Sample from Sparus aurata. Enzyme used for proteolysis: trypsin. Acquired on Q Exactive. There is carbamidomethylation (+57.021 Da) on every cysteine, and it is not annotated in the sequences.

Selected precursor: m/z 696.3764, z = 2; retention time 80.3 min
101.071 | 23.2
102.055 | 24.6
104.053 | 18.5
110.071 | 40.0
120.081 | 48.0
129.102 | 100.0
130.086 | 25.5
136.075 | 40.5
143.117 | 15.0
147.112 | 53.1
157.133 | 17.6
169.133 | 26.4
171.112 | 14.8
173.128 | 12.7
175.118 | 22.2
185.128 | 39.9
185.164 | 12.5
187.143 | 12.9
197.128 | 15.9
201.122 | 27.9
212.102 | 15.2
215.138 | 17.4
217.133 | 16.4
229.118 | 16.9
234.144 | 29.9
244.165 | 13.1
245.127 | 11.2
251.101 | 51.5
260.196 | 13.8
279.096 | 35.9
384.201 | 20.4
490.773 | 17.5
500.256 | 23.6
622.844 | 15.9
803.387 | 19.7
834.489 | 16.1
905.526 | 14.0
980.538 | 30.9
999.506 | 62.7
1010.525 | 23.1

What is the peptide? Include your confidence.
FPNQASSISIISK, 90%

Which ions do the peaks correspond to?
101.071	Imm-Q
120.081	Imm-F
129.102	y1-H2O
130.086	y1-NH3
147.112	y1
217.133	a2
234.144	y2
245.127	b2
622.844	y12++
834.489	y8
905.526	y9